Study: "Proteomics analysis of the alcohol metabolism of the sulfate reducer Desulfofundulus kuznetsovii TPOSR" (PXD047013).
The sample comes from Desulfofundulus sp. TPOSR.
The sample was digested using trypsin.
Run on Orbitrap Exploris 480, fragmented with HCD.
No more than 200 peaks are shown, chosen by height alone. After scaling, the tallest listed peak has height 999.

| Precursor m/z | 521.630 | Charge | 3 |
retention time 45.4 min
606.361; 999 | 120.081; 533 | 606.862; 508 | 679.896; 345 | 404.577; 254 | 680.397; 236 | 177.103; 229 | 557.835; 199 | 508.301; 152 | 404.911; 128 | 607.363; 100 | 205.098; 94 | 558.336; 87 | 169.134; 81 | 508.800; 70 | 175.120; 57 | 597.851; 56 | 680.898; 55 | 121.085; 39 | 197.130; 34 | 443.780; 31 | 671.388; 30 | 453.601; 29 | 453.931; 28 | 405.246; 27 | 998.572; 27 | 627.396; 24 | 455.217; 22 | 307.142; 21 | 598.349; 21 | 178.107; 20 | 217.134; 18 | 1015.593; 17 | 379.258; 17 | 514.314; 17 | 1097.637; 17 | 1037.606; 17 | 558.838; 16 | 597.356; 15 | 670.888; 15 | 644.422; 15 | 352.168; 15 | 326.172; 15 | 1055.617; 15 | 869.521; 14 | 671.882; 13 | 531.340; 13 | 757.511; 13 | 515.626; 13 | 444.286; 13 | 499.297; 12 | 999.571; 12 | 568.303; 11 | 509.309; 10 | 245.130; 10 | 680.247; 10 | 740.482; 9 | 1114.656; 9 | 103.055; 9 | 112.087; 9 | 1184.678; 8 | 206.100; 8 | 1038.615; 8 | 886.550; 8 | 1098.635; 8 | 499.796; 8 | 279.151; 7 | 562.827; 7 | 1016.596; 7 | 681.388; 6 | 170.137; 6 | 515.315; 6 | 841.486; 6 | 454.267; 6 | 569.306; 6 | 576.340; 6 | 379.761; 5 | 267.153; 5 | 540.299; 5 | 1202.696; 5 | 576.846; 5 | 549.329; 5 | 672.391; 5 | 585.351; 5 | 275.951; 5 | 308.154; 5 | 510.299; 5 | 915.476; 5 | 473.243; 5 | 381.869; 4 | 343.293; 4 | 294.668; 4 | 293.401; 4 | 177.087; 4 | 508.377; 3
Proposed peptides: {"GFFPVEELLSLRR": 0.99}
Share of listed intensity explained: 96%
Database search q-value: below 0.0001
From protein: Transketolase (SAMN02745219_00565, A0A1M6C1U9)
Measured neutral mass: 1561.868 Da
Fragment matches:
R-NH3 immonium	112.087
F immonium	120.081
F immonium iso1	121.085
internal-PV-CO	169.134
internal-PV-CO iso1	170.137
y1+	175.120
a2+	177.103
a2+ iso1	178.107
internal-PV	197.130
b2+	205.098
b2+ iso1	206.100
internal-FP-CO	217.134
internal-FP	245.130
internal-PVE	326.172
b3+	352.168
y6++	379.258
y6++ iso1	379.761
y10+++	404.577
y10+++ iso1	404.911
y10+++ iso2	405.246
y7++	443.780
y11+++	453.601
y11+++ iso1	453.931
y11+++ iso2	454.267
internal-PVEE	455.217
internal-FPVE	473.243
y8-H2O++	499.297
y8-H2O++ iso1	499.796
y8++	508.301
y8++ iso1	508.800
y4-NH3+	514.314
y4-NH3+ iso1	515.315
prec-H2O+++	515.626
y4+	531.340
y9++	557.835
y9++ iso1	558.336
y9++ iso2	558.838
internal-PVEEL	568.303
internal-PVEEL iso1	569.306
y10-H2O++	597.356
y10-NH3++	597.851
y10-NH3++ iso1	598.349
y10++	606.361
y10++ iso1	606.862
y10++ iso2	607.363
y5-NH3+	627.396
y5+	644.422
y11-H2O++	670.888
y11-NH3++	671.388
y11++	679.896
y11++ iso1	680.397
y11++ iso2	680.898
internal-PVEELL	681.388
y6-NH3+	740.482
y6+	757.511
y7-NH3+	869.521
y7+	886.550
y8-NH3+	998.572
y8-NH3+ iso1	999.571
y8+	1015.593
y8+ iso1	1016.596
y9-NH3+	1097.637
y9-NH3+ iso1	1098.635
y9+	1114.656